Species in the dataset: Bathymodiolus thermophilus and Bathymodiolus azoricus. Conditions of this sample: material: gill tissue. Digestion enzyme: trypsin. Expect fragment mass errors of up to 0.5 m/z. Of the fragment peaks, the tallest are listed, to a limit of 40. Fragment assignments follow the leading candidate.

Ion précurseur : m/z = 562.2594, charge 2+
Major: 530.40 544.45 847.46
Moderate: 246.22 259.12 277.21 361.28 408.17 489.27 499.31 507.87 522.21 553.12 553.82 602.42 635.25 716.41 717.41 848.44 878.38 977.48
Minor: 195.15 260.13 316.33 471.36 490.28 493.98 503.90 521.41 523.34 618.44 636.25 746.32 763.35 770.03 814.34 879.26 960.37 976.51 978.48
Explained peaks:
246.22: y2 +VK
361.28: y3 +D
489.27: y4 +Q
602.42: y5 +I
716.41: y6 +N
847.46: y7 +M
976.51: y8 +E
277.21: b2 +M(+15.99)E
408.17: b3 +M
522.21: b4 +N
635.25: b5 +I
763.35: b6 +Q
878.38: b7 +D
977.48: b8 +V
471.36: y4-18
259.12: b2-18
746.32: b6-17
960.37: b8-17
553.12: parent-18(2+)
490.28: y4 M+1
523.34: b4 M+1
636.25: b5 M+1
717.41: y6 M+1
848.44: y7 M+1
879.26: b7 M+1
978.48: b8 M+1
Peptide matches:
  M(+15.99)EMNIQDVK [0.99]
Modified residues: oxidation on M1; Chemical formula: C45H78N12O17S2; Mass error: -0.6 ppm; Matched intensity: 62%; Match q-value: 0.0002; Residues whose order the peaks leave open: none